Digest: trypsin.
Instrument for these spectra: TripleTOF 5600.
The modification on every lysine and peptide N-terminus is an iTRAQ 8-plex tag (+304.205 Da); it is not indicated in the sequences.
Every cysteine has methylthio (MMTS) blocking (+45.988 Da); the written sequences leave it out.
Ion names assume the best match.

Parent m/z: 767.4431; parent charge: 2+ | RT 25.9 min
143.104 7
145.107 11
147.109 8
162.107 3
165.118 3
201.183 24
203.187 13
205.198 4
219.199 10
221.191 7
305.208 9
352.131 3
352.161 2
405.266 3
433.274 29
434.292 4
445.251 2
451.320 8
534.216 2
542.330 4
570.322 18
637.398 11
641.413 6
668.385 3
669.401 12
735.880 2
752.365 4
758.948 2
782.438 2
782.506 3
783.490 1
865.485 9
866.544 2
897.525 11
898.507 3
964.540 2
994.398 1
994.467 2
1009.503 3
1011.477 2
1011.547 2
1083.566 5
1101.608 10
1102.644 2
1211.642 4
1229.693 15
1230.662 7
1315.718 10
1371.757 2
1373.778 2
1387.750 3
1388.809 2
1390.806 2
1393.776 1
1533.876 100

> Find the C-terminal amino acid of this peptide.
The residue is lysine (K).

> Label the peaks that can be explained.
ion	m/z
y1 +K	451.320
y5	865.485
y7 +HV	1101.608
b1 +Q	433.274
b2 +H	570.322
b3 +V	669.401
b5 +ID	897.525
b7 +GE	1083.566
y1-NH3	434.292
a2	542.330
a3	641.413
prec	1533.876

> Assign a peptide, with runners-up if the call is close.
QHVIDGEK
Posterior probability: 95%

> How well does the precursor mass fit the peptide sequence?
The computed m/z is 767.4459; the error is therefore -3.6 ppm.

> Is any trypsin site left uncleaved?
No missed sites.